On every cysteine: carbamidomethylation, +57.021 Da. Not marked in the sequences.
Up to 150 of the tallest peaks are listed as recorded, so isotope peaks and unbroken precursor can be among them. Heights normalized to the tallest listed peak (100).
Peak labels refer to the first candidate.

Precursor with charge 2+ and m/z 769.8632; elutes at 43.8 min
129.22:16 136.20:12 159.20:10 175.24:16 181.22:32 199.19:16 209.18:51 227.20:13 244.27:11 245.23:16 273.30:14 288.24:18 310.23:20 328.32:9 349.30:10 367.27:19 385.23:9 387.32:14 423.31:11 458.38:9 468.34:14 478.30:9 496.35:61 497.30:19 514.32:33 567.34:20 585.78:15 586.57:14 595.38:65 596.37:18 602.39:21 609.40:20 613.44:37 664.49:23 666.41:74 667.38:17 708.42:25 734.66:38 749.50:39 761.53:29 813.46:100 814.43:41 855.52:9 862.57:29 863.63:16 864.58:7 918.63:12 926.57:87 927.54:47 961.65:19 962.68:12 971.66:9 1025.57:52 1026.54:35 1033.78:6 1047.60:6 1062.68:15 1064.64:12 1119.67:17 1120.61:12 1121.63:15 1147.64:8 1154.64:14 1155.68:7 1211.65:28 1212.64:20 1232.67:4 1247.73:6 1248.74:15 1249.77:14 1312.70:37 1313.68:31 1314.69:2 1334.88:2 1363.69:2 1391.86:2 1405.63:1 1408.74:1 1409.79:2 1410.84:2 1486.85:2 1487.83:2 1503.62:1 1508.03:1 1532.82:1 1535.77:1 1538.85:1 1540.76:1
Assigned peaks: 175.24: y1 +R, 423.31: y3 +TM[Oxidation], 609.40: y5 +GE, 666.41: y6 +G, 813.46: y7 +F, 926.57: y8 +I, 1025.57: y9 +V, 1154.64: y10 +E, 1211.65: y11 +G, 1312.70: y12 +T, 1409.79: y13 +P, 227.20: b2 +[Acetyl]-SP, 328.32: b3 +T, 385.23: b4 +G, 514.32: b5 +E, 613.44: b6 +V, 209.18: b2-H2O, 310.23: b3-H2O, 367.27: b4-H2O, 496.35: b5-H2O, 595.38: b6-H2O, 708.42: b7-H2O, 855.52: b8-H2O, 199.19: a2, 497.30: b5-H2O isotope, 596.37: b6-H2O isotope, 667.38: y6 isotope, 814.43: y7 isotope, 927.54: y8 isotope, 1026.54: y9 isotope, 1155.68: y10 isotope, 1212.64: y11 isotope, 1313.68: y12 isotope, 1410.84: y13 isotope
What it could be:
1. [Acetyl]-SPTGEVIFGGETM[Oxidation]R | 60%
Observed mass: 1537.712 Da

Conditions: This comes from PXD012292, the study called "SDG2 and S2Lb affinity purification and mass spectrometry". The sample comes from Arabidopsis thaliana. Peptides were produced with trypsin as the protease. Instrument: Orbitrap Fusion. Fragment m/z values are accurate only to about 0.5.